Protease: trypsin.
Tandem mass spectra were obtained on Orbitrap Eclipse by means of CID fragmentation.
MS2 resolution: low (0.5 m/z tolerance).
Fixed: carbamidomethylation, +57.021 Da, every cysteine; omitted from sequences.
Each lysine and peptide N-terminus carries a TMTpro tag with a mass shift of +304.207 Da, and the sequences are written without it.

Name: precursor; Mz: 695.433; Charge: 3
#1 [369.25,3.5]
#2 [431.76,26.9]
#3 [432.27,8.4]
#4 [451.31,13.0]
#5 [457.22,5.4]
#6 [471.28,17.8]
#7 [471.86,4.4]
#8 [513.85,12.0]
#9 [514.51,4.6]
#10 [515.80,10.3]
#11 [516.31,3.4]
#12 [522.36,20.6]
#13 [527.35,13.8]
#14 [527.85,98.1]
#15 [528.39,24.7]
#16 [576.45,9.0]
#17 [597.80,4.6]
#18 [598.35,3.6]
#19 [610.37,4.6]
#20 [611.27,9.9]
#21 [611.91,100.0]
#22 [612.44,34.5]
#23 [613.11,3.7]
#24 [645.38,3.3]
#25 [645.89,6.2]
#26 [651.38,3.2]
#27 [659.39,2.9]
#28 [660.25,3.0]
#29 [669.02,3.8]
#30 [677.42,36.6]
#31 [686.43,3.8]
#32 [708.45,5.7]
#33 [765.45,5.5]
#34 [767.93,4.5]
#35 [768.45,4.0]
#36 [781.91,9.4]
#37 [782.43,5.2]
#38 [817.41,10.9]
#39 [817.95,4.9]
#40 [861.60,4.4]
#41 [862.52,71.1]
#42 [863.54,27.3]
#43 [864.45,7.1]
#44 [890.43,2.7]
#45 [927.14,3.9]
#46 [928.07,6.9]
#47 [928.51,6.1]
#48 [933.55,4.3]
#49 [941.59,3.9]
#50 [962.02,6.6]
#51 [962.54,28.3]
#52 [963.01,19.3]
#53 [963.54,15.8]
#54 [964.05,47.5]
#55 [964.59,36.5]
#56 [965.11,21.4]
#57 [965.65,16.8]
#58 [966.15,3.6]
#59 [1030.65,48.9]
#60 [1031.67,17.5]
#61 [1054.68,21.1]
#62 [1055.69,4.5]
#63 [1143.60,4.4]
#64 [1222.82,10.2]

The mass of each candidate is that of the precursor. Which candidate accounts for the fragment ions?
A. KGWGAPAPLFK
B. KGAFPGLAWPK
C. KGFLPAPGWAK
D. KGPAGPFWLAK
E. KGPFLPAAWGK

C (KGFLPAPGWAK).

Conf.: 0.99
Fragment annotation: 369.25 b1++ | 431.76 y5++ | 451.31 y1 | 471.28 b3++ | 515.80 y7++ | 522.36 y2 | 527.85 b4++ | 576.45 b5++ | 611.91 b6++ | 645.89 y9++ | 708.45 y3 | 765.45 y4 | 781.91 b9++ | 817.41 b10++ | 862.52 y5 | 863.54 y5 isotope | 933.55 y6 | 941.59 b3 | 1030.65 y7 | 1031.67 y7 isotope | 1054.68 b4 | 1055.69 b4 isotope | 1143.60 y8 | 1222.82 b6